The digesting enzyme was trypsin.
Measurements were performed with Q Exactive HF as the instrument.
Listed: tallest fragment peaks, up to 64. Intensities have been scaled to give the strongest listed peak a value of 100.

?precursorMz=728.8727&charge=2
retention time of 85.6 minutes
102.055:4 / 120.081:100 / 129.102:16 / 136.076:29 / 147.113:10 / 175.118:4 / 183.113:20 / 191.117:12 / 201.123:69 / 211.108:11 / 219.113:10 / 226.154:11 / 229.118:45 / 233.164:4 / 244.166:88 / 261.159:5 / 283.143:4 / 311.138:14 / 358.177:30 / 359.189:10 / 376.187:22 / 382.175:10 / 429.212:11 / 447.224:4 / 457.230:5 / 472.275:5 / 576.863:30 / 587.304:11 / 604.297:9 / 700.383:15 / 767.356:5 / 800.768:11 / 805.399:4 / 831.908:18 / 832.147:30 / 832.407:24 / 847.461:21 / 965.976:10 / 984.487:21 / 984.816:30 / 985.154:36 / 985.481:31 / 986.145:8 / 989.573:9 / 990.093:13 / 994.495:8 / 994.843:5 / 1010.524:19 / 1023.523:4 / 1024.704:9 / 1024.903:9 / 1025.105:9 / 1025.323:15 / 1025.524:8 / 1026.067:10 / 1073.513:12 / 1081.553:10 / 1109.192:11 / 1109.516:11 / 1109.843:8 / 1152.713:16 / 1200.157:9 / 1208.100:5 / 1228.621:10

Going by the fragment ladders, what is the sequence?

Converting the precursor at m/z 728.8727 (2+) to neutral mass gives 1455.731 Da.

The y ladder begins at 19.018 (water plus a proton) and is read from the C-terminus:
y1 147.113: +128.095 = K
y2 244.166: +97.053 = P
y3 359.189: +115.023 = D
y4 472.275: +113.086 = L/I
y5 587.304: +115.029 = D
y6 700.383: +113.079 = L/I
y7 847.461: +147.078 = F
y8 1010.524: +163.063 = Y
y9 1081.553: +71.029 = A
y10 1228.621: +147.068 = F
From the last y ion to the intact peptide (MH+): 228.12 = a gap, perhaps D + L/I, or E + V

b ions, from the N-terminus, starting at a proton (1.007):
b2 229.118: +228.111 = a gap, perhaps D + L/I, or E + V, or M + P
b3 376.187: +147.069 = F
b4 447.224: +71.037 = A
b? 985.481: +538.257 = a gap, not read here

Partial sequence: [gap 228.111]FAYFLDLDPK. Mass does not tell L from I, so L stands for either.

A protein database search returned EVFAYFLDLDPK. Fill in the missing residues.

EV accounts for the 228.111 gap (calc. 228.111).
Peptide mass: 1455.729 Da (calculated).

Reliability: near certain
Annotation: 102.055 -> a1 | 120.081 -> immonium F | 129.102 -> y1-H2O | 136.076 -> immonium Y | 147.113 -> y1 | 191.117 -> int FA-CO | 201.123 -> a2 | 211.108 -> b2-H2O | 219.113 -> int FA | 226.154 -> y2-H2O | 229.118 -> b2 | 233.164 -> int FL-CO | 244.166 -> y2 | 261.159 -> int FL | 283.143 -> int YF-CO | 311.138 -> int YF | 358.177 -> b3-H2O | 359.189 -> y3 | 376.187 -> b3 | 382.175 -> int FAY | 429.212 -> b4-H2O | 447.224 -> b4 | 457.230 -> int LDLD | 472.275 -> y4 | 587.304 -> y5 | 700.383 -> y6 | 847.461 -> y7 | 985.481 -> b8 | 1010.524 -> y8 | 1081.553 -> y9 | 1228.621 -> y10